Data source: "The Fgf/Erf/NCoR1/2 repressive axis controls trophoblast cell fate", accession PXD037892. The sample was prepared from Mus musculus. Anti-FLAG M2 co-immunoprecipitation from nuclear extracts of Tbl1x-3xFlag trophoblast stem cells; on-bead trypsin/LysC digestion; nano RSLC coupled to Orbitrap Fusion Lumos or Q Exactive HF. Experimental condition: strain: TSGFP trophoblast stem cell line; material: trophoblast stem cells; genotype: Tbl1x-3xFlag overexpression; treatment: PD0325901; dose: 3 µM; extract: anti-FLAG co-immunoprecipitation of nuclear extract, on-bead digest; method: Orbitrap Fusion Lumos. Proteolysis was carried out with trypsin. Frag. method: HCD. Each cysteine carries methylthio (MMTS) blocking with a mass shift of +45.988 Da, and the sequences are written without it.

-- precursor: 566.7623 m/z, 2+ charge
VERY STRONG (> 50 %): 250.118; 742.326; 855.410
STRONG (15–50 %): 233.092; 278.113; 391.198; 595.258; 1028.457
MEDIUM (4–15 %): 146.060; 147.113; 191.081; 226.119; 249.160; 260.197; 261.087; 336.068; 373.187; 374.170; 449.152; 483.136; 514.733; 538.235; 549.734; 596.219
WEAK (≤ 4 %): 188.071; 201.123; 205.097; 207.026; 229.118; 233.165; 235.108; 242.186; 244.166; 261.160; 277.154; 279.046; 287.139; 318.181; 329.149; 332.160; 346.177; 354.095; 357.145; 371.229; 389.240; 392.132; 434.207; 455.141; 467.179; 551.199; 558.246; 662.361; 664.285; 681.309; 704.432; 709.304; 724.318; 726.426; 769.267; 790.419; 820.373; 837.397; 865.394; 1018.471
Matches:
- NYLFGCELK (99%)
Mods: only the fixed ones
Calculated monoisotopic mass: 1131.5093 Da
Precursor error: +0.7 ppm
Explained intensity: 81%
Bond coverage: 8 of 8
Neutral mass: 1131.510 Da
Residues the ladder does not order: none
Peak annotations: a2 250.118; y6 742.326; y7 855.410; y5 595.258; b2 278.113; b3 391.198; y2 260.197; internal FGCE 483.136; internal GCE 336.068; internal YL-CO 249.160; y1 147.113; b2-NH3 261.087; b3-H2O 373.187; y4 538.235; b3-NH3 374.170; internal GCEL 449.152; y3-H2O 371.229; y8 1018.471; y3 389.240; internal FG 205.097; internal FGC 354.095; internal LF-CO 233.165; internal LF 261.160; internal CE 279.046; internal YL 277.154; precursor-NH3^2 558.246; internal GC 207.026; internal CEL 392.132; y7-H2O 837.397; internal LFG 318.181; internal LFGC 467.179; y2-H2O 242.186; y6-H2O 724.318